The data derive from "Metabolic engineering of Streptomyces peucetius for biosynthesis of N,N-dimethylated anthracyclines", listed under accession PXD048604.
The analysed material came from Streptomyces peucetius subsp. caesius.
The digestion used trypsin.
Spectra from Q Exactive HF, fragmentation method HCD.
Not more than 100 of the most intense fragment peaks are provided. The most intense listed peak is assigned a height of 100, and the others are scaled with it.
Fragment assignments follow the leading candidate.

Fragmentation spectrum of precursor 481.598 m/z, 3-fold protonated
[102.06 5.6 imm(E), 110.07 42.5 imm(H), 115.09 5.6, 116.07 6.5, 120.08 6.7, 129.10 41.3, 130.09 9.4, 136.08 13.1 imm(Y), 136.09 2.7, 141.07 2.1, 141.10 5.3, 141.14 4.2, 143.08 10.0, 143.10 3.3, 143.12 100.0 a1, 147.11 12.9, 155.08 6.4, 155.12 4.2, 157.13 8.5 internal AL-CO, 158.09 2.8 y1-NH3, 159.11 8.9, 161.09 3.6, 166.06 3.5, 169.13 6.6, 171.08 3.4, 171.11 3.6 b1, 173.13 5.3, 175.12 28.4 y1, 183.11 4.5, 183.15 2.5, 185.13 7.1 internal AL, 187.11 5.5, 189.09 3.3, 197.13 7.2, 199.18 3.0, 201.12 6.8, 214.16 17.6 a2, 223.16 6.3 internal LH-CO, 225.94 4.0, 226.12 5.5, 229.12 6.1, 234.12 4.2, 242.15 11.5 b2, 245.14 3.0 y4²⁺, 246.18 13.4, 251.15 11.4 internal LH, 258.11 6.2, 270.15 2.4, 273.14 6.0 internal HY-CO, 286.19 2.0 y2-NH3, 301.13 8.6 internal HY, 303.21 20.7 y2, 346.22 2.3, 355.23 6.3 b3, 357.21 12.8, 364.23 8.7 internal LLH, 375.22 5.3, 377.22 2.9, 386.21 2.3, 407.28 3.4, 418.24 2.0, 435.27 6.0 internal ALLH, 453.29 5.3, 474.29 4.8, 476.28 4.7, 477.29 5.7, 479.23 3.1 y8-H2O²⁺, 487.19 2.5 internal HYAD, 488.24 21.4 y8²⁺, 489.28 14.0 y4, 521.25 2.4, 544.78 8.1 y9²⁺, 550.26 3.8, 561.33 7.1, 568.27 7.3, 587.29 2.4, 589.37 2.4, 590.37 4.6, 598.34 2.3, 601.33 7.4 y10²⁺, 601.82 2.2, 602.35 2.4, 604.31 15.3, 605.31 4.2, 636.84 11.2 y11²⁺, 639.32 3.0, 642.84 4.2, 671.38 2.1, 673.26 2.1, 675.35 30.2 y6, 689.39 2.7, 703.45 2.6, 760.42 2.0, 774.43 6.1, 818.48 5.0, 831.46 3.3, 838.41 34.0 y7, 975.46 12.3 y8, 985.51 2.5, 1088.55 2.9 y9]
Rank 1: [Carbamidomethyl]-IALLHYADGEKR - 0.90
Modified residues: carbamidomethylation on the N-terminus | Monoisotopic mass: 1441.7678 Da | Bonds covered: 9 of 11 | Protein: Large ribosomal subunit protein uL2 (rplB, A0ABY6IB14) | Protein's organism: Streptomyces peucetius | Stretches of unproven order: A7-D8, G9-E10